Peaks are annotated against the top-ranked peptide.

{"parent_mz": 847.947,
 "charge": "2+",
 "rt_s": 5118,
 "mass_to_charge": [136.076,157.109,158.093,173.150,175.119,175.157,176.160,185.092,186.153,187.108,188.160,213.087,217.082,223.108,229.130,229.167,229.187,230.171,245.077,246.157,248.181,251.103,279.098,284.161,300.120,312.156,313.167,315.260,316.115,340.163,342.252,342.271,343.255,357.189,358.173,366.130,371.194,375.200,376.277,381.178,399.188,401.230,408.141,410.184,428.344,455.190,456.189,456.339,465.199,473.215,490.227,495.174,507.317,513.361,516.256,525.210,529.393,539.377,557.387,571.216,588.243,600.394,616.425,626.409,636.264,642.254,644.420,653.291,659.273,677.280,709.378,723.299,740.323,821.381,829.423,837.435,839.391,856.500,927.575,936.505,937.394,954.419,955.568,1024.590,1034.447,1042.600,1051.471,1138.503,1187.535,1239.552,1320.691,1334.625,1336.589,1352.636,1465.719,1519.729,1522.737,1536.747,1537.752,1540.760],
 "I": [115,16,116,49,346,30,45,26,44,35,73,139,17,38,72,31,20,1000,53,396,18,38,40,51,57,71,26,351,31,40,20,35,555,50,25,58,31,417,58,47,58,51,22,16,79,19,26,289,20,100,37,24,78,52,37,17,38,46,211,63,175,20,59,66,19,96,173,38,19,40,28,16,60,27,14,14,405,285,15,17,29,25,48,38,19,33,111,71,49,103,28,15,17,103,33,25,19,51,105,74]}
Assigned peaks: y1 (175.119); y2 (246.157); y3 (375.200); y4 (490.227); y5 (653.291); y6 (740.323); y7 (839.391); y8 (954.419); y9 (1051.471); y10 (1138.503); y11 (1239.552); y12 (1352.636); b1 (343.255); b2 (456.339); b3 (557.387); b4 (644.420); b6 (856.500); b7 (955.568); b8 (1042.600); b10 (1320.691); y1-H2O (157.109); y1-NH3 (158.093); y2-NH3 (229.130); y3-H2O (357.189); y3-NH3 (358.173); y5-NH3 (636.264); y6-NH3 (723.299); y7-H2O (821.381); y8-NH3 (937.394); y9-NH3 (1034.447); y12-H2O (1334.625); b3-H2O (539.377); b4-H2O (626.409); b8-H2O (1024.590); a1 (315.260); a2 (428.344); a3 (529.393); a4 (616.425); a7 (927.575); internal SP (185.092); internal VS (187.108); internal PD (213.087); internal DE-CO (217.082); internal SY-CO (223.108); internal DE (245.077); internal SY (251.103); internal YD (279.098); internal SPD (300.120); internal PDV (312.156); internal DEA (316.115); internal SYD (366.130); internal SPDV (399.188); internal YDE (408.141); internal DVSY (465.199); internal SYDE (495.174); internal PDVSYD (677.280); imm Y (136.076); cleaved tag (230.171)
Sequence: [+229.1629]-LLTSPDVSYDEAR [0.99]
PTMs: a TMT 6/10/11-plex tag on the N-terminus | Chemical formula: C71[13C]4H120N17[15N]O26 | Intensity explained: 79% | Bonds covered: 12 of 12 | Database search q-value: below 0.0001 | Source protein: Spectrin beta chain, erythrocytic (Sptb, P15508) | Location: 1286-1298 | Neutral mass: 1693.879 Da | Residues the ladder does not order: none

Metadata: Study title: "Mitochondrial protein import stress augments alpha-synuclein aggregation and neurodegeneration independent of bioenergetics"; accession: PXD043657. The origin of the sample is Mus musculus. Conditions of this sample: material: spinal cord, Triton X-100 insoluble fraction; extract: 0.5% Triton X-100 insoluble fraction. Proteolysis was carried out with trypsin. Acquisition was done on Orbitrap Fusion Lumos.